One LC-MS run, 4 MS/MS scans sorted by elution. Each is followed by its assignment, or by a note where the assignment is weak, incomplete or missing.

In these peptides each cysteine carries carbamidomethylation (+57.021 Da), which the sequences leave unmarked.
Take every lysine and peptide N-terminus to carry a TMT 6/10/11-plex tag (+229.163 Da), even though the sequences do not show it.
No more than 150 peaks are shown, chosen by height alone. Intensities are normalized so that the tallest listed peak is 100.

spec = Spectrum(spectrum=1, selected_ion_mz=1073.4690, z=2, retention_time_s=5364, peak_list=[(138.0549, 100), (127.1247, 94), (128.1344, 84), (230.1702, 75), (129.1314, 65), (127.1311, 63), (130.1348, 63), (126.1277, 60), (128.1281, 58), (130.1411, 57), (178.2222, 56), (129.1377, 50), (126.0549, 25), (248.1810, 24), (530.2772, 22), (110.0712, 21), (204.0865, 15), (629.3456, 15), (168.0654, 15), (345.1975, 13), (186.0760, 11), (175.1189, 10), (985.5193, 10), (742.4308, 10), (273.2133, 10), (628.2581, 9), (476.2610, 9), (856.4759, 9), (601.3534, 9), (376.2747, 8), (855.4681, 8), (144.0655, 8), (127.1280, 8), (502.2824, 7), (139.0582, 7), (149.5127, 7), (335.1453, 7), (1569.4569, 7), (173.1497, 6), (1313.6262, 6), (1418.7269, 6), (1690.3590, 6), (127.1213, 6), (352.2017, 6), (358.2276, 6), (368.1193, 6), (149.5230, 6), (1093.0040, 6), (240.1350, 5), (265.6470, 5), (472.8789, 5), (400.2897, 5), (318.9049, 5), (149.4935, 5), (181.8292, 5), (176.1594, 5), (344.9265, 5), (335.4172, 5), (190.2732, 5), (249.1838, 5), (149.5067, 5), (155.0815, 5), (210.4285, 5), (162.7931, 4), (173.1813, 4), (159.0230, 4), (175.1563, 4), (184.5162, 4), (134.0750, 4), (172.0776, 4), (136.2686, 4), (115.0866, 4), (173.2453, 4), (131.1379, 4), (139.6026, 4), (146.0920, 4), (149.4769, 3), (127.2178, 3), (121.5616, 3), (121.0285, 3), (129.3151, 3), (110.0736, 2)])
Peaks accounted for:
y5 628.2581
b1 +D 345.1975
b3 +GQ 530.2772
b4 +V 629.3456
b5 +I 742.4308
b6 +N 856.4759
b7 +E 985.5193
a3 502.2824
a4 601.3534
imm(H) 110.0712
intact tag 230.1702
reporter 126.1277
reporter 127.1213
reporter 127.1247
reporter 127.1280
reporter 127.1311
reporter 128.1281
reporter 128.1344
reporter 129.1314
reporter 129.1377
reporter 130.1348
reporter 130.1411
reporter 131.1379
Proposed peptides:
1. DGQVINETS[Phospho]QHHDDLE	0.50
2. DGQVINET[Phospho]SQHHDDLE	0.35
Too few site-determining ions to place the modification firmly.
Source protein: Vimentin (Vim, P20152)

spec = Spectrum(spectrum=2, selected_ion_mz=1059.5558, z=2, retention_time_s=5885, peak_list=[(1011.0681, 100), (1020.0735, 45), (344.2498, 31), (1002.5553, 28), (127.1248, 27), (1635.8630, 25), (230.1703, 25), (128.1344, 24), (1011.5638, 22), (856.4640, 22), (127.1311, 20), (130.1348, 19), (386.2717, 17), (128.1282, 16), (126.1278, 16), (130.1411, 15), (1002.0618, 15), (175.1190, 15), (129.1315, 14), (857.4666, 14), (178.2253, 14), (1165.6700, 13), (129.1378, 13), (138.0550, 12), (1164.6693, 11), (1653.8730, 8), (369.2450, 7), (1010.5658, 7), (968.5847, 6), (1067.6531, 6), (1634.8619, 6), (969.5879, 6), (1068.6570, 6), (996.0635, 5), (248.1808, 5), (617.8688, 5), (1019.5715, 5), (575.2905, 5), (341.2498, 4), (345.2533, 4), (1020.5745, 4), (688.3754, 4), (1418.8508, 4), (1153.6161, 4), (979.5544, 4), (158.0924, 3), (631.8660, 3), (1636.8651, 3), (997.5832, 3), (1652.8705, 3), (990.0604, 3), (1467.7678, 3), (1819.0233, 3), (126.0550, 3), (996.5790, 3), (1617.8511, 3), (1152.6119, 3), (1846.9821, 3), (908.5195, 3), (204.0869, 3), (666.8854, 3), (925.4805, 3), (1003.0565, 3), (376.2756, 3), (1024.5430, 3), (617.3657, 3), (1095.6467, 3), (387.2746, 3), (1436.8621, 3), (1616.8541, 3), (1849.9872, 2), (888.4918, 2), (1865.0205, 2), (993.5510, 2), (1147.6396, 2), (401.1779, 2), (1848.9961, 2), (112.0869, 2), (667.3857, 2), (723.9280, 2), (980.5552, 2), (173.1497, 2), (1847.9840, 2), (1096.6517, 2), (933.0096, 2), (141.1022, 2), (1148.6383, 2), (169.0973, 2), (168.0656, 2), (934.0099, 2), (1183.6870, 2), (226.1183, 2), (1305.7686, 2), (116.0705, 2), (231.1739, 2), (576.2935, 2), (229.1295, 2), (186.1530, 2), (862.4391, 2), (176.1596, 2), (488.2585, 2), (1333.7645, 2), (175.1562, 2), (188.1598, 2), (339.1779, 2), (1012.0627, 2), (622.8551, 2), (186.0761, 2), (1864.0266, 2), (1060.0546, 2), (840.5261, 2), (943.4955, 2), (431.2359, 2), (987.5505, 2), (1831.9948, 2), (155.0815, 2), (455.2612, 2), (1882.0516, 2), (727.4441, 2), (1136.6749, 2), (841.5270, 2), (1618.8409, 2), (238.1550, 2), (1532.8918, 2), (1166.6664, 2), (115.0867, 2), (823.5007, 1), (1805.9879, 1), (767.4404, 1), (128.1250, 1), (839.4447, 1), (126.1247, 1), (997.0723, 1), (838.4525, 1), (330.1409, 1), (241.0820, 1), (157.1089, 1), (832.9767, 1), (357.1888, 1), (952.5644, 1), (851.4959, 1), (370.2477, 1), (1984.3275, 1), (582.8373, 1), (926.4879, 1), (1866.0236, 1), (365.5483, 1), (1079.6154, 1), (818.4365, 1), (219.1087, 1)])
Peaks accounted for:
y1 +R 175.1190
y4 +GQA 431.2359
y5 +G 488.2585
y6 +S 575.2905
y7 +L 688.3754
y9 +PA 856.4640
b1 +R 386.2717
b9 996.5790
b10 +V 1095.6467
y1-H2O 157.1089
y1-NH3 158.0924
y2-NH3 229.1295
y3-NH3 357.1888
y9-H2O 838.4525
y9-NH3 839.4447
y10-H3PO4 925.4805
y13-H3PO4 1152.6119
y19-H3PO4 1634.8619
b7-NH3 851.4959
b8-NH3 908.5195
b9-NH3 979.5544
b11-H3PO4 1164.6693
b11-H3PO4^2+ 582.8373
b13-H3PO4^2+ 666.8854
a9 968.5847
a10 1067.6531
precursor-H3PO4^2+ 1010.5658
int(PAG) 226.1183
int(SGGQ) 330.1409
imm(R-NH3) 112.0869
intact tag 230.1703
reporter 126.1247
reporter 126.1278
reporter 127.1248
reporter 127.1311
reporter 128.1250
reporter 128.1282
reporter 128.1344
reporter 129.1315
reporter 129.1378
reporter 130.1348
reporter 130.1411
intact tag M+1 231.1739
b1 M+1 387.2746
y6 M+1 576.2935
b13-H3PO4^2+ M+1 667.3857
y9 M+1 857.4666
y10-H3PO4 M+1 926.4879
a9 M+1 969.5879
b9-NH3 M+1 980.5552
b9 M+1 997.5832
a10 M+1 1068.6570
b10 M+1 1096.6517
y13-H3PO4 M+1 1153.6161
b11-H3PO4 M+1 1165.6700
b11-H3PO4 M+2 1166.6664
Proposed peptides:
1. RPAGGSLGAVS[Phospho]PALSGGQAR	0.99
Elemental formula: C83[13C]4H150N28[15N]O30P
Theoretical neutral mass: 2117.0946 Da
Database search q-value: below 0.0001
Source protein: Ras-related protein Rab-12 (Rab12, P35283)
Stretches of unproven order: P2-A9, P12-A13, G17-A19

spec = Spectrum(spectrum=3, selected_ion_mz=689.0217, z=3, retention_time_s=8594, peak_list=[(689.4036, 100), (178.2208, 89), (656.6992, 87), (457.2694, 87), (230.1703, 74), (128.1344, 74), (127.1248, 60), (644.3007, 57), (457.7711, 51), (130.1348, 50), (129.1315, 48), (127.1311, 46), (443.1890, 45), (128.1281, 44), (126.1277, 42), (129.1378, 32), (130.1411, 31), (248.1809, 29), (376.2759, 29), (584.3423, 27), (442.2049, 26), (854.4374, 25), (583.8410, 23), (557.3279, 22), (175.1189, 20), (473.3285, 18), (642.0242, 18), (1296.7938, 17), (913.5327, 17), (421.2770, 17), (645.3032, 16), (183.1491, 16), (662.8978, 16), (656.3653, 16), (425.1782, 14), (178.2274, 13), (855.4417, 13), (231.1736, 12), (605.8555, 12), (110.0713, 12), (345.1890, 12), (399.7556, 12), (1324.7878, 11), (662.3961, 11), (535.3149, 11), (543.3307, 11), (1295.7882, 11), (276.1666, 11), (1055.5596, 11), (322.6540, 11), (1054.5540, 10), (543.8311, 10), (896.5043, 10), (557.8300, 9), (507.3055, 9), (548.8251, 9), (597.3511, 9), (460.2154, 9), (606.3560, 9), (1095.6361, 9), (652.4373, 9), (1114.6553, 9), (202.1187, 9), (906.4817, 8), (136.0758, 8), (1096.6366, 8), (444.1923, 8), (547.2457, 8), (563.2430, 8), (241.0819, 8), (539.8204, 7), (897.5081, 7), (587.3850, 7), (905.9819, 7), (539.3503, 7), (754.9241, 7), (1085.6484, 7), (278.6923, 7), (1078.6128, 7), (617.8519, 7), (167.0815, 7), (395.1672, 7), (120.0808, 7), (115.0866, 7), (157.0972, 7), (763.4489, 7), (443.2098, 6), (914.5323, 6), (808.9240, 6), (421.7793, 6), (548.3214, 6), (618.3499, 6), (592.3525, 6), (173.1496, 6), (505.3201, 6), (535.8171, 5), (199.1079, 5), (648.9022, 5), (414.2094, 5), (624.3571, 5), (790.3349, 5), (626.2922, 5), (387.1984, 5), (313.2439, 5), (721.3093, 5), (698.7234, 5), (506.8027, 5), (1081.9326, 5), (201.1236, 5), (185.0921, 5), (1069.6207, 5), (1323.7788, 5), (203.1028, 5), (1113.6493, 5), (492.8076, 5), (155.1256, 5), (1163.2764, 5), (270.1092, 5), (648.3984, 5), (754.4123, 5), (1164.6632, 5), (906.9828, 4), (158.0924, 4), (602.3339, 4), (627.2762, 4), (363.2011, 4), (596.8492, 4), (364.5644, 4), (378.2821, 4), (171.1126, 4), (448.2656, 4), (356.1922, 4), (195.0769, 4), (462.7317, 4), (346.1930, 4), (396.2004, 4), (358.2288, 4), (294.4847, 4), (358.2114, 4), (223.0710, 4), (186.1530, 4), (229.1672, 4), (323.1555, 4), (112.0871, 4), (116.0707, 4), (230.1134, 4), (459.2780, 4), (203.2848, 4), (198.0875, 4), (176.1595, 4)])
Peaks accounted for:
y1 +R 175.1189
y2 +T 276.1666
b3^2+ +IGR 278.6923
b5^2+ +IE 399.7556
b6 +D 913.5327
b6^2+ 457.2694
b7^2+ +V 506.8027
b8 +T 1113.6493
b8^2+ 557.3279
b9^2+ +P 605.8555
b10 +I 1323.7788
b10^2+ 662.3961
y1-NH3 158.0924
y3-H3PO4 345.1890
y4-H3PO4 460.2154
y5-H3PO4 547.2457
y6-H3PO4 644.3007
y6-H3PO4^2+ 322.6540
y8-H3PO4 854.4374
y10-H3PO4 1054.5540
b3-NH3 539.3503
b4-NH3 652.4373
b6-NH3 896.5043
b6-H2O^2+ 448.2656
b8-H2O 1095.6361
b8-H2O^2+ 548.3214
b9-H2O^2+ 596.8492
a8 1085.6484
a10 1295.7882
precursor-H3PO4^3+ 656.3653
imm(R-NH3) 112.0871
intact tag 230.1703
reporter 126.1277
reporter 127.1248
reporter 127.1311
reporter 128.1281
reporter 128.1344
reporter 129.1315
reporter 129.1378
reporter 130.1348
reporter 130.1411
intact tag M+1 231.1736
y6-H3PO4^2+ M+1 323.1555
y3-H3PO4 M+1 346.1930
b6^2+ M+1 457.7711
b8^2+ M+1 557.8300
b9^2+ M+1 606.3560
y6-H3PO4 M+1 645.3032
b10^2+ M+1 662.8978
y8-H3PO4 M+1 855.4417
b6-NH3 M+1 897.5081
b6 M+1 914.5323
y10-H3PO4 M+1 1055.5596
b8-H2O M+1 1096.6366
Proposed peptides:
1. IGRIEDVTPIPSDS[Phospho]TR	0.75
2. IGRIEDVTPIPS[Phospho]DSTR	0.15
3. IGRIEDVTPIPSDST[Phospho]R	0.10
Too few site-determining ions to place the modification firmly.
Source protein: Small ribosomal subunit protein uS11 (Rps14, P62264)

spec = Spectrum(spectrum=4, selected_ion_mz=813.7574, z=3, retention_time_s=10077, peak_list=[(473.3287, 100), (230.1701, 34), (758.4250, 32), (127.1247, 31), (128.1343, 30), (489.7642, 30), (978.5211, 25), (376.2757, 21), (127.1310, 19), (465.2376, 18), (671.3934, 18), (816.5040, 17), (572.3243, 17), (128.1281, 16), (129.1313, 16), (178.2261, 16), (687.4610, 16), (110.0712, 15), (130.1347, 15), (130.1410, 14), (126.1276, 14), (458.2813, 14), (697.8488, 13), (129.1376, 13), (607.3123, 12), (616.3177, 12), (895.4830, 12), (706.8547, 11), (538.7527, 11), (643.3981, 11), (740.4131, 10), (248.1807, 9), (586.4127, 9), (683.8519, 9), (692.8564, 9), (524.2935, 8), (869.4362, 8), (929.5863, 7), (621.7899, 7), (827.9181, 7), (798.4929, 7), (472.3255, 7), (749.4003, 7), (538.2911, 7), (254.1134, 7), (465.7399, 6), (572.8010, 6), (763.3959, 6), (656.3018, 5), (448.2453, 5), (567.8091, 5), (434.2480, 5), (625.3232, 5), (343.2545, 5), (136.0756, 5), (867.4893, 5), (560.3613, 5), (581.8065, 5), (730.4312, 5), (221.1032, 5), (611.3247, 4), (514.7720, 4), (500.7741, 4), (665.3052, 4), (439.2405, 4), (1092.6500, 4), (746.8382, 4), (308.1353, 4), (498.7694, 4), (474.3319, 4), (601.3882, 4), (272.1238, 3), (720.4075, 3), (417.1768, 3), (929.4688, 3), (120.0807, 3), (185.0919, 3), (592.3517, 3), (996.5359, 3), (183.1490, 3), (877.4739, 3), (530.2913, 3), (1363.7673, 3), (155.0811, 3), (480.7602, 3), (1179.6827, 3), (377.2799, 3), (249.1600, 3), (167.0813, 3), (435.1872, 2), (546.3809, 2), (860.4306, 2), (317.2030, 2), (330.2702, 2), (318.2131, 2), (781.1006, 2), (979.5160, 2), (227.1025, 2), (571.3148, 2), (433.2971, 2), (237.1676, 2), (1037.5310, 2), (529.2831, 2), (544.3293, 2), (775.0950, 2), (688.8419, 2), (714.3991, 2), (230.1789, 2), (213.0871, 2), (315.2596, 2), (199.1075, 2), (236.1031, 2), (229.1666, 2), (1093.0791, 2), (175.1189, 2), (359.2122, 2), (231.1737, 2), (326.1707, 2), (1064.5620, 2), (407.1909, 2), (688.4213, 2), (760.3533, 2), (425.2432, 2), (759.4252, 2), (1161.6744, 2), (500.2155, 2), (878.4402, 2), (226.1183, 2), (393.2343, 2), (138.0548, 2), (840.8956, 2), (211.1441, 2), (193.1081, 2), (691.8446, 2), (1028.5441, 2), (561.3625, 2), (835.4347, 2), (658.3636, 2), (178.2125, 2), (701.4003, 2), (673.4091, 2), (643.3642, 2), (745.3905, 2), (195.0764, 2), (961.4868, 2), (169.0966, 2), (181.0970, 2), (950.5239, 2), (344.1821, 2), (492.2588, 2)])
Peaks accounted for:
y1 +K 376.2757
y2 +P 473.3287
y2^2+ 237.1676
y3 +L 586.4127
y4 +T 687.4610
y5 +E 816.5040
y6 +I 929.5863
y7 +Y 1092.6500
y8 +S 1179.6827
y10 +PS 1363.7673
b1 +L 343.2545
b2 +D 458.2813
b3 +N 572.3243
b4 +V 671.3934
b5 +S 758.4250
b6 +H 895.4830
b6^2+ 448.2453
b7^2+ +T[Phospho] 538.7527
y5-H2O 798.4929
y8-H2O 1161.6744
b5-H2O 740.4131
b6-H2O 877.4739
b6-H2O^2+ 439.2405
b7-H3PO4 978.5211
b7-H3PO4^2+ 489.7642
b8-H3PO4^2+ 538.2911
b9-H3PO4^2+ 581.8065
b9-H2O^2+ 621.7899
b10-H3PO4^2+ 625.3232
b10-H2O^2+ 665.3052
b11-H3PO4^2+ 706.8547
b11-H2O^2+ 746.8382
b12-H3PO4^2+ 763.3959
b13-H3PO4^2+ 827.9181
a1 315.2596
a3 544.3293
a4 643.3981
a5 730.4312
a6 867.4893
precursor-H3PO4^3+ 781.1006
int(PS-H2O) 167.0813
int(LP-CO) 183.1490
int(PS) 185.0919
int(LP) 211.1441
int(PSS-H2O) 254.1134
int(PSS) 272.1238
int(IET-H2O) 326.1707
int(IET) 344.1821
int(PSSY) 435.1872
imm(H) 110.0712
imm(Y) 136.0756
intact tag 230.1701
reporter 126.1276
reporter 127.1247
reporter 127.1310
reporter 128.1281
reporter 128.1343
reporter 129.1313
reporter 129.1376
reporter 130.1347
reporter 130.1410
intact tag M+1 231.1737
y1 M+1 377.2799
y2 M+1 474.3319
b5 M+1 759.4252
b7-H3PO4 M+1 979.5160
Proposed peptides:
1. LDNVSHT[Phospho]PSSYIETLPK	0.99
Elemental formula: C100[13C]8H174N23[15N]2O36P
Theoretical neutral mass: 2438.2500 Da
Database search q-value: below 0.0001
Source protein: Nucleosome assembly protein 1-like 4 (Nap1l4, Q78ZA7)
Stretches of unproven order: P8-S9

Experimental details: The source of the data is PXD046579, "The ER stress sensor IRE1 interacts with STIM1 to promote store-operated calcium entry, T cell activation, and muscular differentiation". The biological material was derived from Mus musculus. Digestion was done with trypsin. Instrument: Orbitrap Fusion Lumos (fragmentation by HCD).